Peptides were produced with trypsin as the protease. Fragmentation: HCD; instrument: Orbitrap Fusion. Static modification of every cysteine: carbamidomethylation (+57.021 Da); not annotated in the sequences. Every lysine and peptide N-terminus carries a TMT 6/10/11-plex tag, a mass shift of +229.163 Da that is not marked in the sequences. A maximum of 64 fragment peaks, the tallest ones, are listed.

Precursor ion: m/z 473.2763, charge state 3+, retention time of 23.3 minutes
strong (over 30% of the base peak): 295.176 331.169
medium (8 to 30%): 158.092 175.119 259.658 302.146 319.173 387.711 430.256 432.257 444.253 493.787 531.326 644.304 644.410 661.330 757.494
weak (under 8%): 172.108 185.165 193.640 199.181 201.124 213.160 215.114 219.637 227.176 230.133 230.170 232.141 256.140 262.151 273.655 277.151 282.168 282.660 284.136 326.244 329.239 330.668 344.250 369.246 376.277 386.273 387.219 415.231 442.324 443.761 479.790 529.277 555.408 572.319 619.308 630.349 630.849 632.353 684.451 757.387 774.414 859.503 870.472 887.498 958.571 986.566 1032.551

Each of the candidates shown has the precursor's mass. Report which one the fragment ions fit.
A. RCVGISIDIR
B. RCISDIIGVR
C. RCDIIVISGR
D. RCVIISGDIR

C, which is RCDIIVISGR.

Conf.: firm, 99%
Peak annotations: b3²⁺ 331.169, b3-NH3 644.304, y5 531.326, y4 432.257, b5²⁺ 444.253, y7 757.494, b4²⁺ 387.711, y6 644.410, y1-NH3 158.092, y3 319.173, y3-NH3 302.146, y1 175.119, b3 661.330, b6²⁺ 493.787, b4-NH3 757.387, int(IV-CO) 185.165, tag ion 230.170, b4 774.414, b5 887.498, int(II) 227.176, y2-NH3 215.114, b1²⁺ 193.640, b2²⁺ 273.655, int(IV) 213.160, b2-NH3 529.277, int(II-CO) 199.181, int(IIV) 326.244, y4-NH3 415.231, y2 232.141, b1 386.273, b5-NH3 870.472, y9 1032.551, b6 986.566, a5 859.503, a6 958.571, int(IS) 201.124